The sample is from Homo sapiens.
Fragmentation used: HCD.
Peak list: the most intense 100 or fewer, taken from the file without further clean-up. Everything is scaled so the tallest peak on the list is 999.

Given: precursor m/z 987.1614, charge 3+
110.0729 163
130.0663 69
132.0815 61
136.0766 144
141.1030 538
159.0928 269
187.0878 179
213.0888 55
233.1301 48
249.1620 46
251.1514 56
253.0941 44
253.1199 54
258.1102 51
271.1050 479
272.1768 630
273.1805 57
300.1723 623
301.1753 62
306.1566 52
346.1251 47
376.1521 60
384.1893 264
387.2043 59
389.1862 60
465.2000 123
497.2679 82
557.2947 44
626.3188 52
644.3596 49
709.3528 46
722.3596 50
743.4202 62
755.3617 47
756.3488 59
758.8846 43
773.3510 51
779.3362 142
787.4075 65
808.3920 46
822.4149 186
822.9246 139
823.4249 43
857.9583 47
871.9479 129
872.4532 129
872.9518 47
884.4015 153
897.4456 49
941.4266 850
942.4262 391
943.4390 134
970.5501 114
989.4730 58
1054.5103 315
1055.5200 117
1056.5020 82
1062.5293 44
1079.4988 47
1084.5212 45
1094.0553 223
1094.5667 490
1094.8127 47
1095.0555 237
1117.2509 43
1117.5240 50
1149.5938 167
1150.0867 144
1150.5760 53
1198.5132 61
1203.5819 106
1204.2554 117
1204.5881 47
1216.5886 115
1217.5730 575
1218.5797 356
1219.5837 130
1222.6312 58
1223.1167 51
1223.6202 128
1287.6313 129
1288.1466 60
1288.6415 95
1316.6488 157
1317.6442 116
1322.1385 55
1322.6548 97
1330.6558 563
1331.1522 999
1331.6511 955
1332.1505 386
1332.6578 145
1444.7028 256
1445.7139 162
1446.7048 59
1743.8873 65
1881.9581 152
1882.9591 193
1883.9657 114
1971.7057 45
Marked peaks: 1331.1522 [y24++ isotope] | 1331.6511 [y24++ 2nd isotope] | 941.4266 [b8] | 272.1768 [a2] | 300.1723 [b2] | 1217.5730 [y10] | 1330.6558 [y24++] | 1094.5667 [y20++ isotope] | 271.1050 [y2] | 942.4262 [b8 isotope] | 1332.1505 [y24++ 3rd isotope] | 1218.5797 [y10 isotope] | 1054.5103 [y9] | 159.0928 [immonium W] | 384.1893 [y3] | 1444.7028 [y13] | 1094.0553 [y20++] | 1882.9591 [y17 isotope] | 822.4149 [b15++] | 1149.5938 [y21-NH3++] | 110.0729 [immonium H] | 1445.7139 [y13 isotope] | 1316.6488 [y11] | 884.4015 [y7] | 1881.9581 [y17] | 1150.0867 [y21-NH3++ isotope] | 136.0766 [immonium Y] | 1219.5837 [y10 2nd isotope] | 871.9479 [b16++] | 872.4532 [b16++ isotope] | 1223.6202 [b22-H2O++ isotope] | 1055.5200 [y9 isotope] | 1317.6442 [y11 isotope] | 1883.9657 [y17 2nd isotope] | 497.2679 [y4] | 301.1753 [b2 isotope] | 1446.7048 [y13 2nd isotope] | 387.2043 [b3] | 1222.6312 [y22++] | 273.1805 [a2 isotope] | 251.1514 [int LH] | 1322.1385 [y24-NH3++] | 306.1566 [int PAH] | 626.3188 [y5] | 773.3510 [b6] | 1223.1167 [b22-H2O++] | 258.1102 [int EQ] | 872.9518 [b16++ 2nd isotope] | 346.1251 [int SEE] | 755.3617 [y6] | 253.0941 [y2-H2O]
Leading candidate: LWSEEQPAHPLQVGAVYLGEEELLHD
Confidence: 0.99
Monoisotopic mass: 2958.4400 Da
Precursor error: +7.6 ppm
Explained intensity: 74%
Cleavages seen: 16 of 25
Species: Homo sapiens
Stretches of unproven order: L1-W2, E5-Q6, P7-A8, P10-V13, G14-A15, L18-G19, H25-D26